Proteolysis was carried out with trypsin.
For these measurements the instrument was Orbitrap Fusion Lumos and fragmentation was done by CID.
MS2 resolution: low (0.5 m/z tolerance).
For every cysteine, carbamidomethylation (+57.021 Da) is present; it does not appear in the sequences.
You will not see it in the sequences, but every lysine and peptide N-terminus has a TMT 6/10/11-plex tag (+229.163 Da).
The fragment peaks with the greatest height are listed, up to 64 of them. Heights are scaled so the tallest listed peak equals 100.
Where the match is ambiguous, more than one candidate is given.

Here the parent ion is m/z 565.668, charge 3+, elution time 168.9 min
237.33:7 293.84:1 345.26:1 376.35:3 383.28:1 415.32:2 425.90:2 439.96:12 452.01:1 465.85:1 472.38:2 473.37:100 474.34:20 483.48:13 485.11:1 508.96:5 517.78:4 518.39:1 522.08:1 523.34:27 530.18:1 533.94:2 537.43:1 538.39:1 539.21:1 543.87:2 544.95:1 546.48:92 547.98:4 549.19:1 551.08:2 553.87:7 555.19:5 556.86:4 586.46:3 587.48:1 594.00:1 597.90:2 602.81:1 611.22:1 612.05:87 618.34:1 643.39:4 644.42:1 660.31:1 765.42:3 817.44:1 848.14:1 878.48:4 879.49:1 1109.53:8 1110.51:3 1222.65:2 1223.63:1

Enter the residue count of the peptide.
It has 11 residues.

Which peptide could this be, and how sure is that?
M[Oxidation]LQFISSGLPK - secure

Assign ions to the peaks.
376.35 -> y1 | 473.37 -> y2 | 237.33 -> y2(2+) | 586.46 -> y3 | 643.39 -> y4 | 765.42 -> b4 | 878.48 -> b5 | 439.96 -> b5(2+) | 483.48 -> b6(2+) | 1109.53 -> b8 | 555.19 -> b8(2+) | 1222.65 -> b9 | 612.05 -> b9(2+) | 472.38 -> b2-H2O | 517.78 -> b7-H2O(2+) | 546.48 -> b8-H2O(2+) | 474.34 -> y2 13C | 587.48 -> y3 13C | 644.42 -> y4 13C | 879.49 -> b5 13C | 1110.51 -> b8 13C | 1223.63 -> b9 13C

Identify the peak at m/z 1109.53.
At m/z 1109.53: b8, corresponding to the first 8 residues (MLQFISSG), charge 1+.

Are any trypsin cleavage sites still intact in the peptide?
None present.

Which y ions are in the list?
y1, y2, y3 and y4.